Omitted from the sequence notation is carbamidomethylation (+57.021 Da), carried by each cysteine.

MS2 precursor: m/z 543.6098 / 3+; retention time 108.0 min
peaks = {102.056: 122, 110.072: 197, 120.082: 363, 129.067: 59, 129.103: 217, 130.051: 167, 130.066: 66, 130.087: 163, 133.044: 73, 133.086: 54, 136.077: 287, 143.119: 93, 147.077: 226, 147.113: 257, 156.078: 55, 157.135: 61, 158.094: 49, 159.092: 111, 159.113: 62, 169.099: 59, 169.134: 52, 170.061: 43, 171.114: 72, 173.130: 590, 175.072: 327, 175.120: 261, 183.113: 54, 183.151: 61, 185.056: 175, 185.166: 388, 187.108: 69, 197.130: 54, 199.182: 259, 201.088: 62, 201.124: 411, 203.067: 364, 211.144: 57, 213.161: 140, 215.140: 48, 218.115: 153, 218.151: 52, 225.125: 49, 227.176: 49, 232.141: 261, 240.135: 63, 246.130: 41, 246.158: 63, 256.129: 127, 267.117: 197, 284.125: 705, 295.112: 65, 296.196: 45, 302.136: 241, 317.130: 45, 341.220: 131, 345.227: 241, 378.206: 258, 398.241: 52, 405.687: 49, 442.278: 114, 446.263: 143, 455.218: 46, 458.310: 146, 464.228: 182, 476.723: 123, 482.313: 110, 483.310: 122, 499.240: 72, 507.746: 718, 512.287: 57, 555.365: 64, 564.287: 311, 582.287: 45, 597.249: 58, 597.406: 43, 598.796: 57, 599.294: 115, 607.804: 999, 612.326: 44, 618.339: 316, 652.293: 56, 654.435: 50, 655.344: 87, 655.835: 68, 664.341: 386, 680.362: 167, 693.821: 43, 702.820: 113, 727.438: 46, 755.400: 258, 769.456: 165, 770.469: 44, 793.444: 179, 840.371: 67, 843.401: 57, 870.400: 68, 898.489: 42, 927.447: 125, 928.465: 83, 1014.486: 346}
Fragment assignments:
110.07 Imm-H
133.04 Imm-C(cam)
143.12 internal IG-28
158.09 y1-17
159.11 internal SV-28
169.10 internal SV-18
171.11 internal IG
173.13 internal IS-28
175.07 a2
175.12 y1
183.11 internal IS-18
185.06 b2-18
185.17 internal VI-28
187.11 internal SV
199.18 internal II-28
201.12 internal IS
203.07 b2
213.16 internal VI
227.18 internal II
232.14 y2
284.13 b3-18
302.14 b3
345.23 y3
378.21 y6(2+)
455.22 y8-18(2+)
458.31 y4
464.23 y8(2+)
507.75 y9(2+)
564.29 y10(2+)
598.80 y11-18(2+)
599.29 y11-17(2+)
607.80 y11(2+)
618.34 y5
655.34 y12-18(2+)
655.84 y12-17(2+)
664.34 y12(2+)
755.40 y6
927.45 y8
1014.49 y9
Possible peptides:
1) DSVISLSGDHCIIGR (99%)
Calculated mass: 1627.7988 Da
Precursor mass error: +5.4 ppm
Bonds covered: 12 of 14

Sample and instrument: The biological source of the sample is Homo sapiens. Sample details: method: Q Exactive, LC-MS/MS. Fragmentation technique: HCD.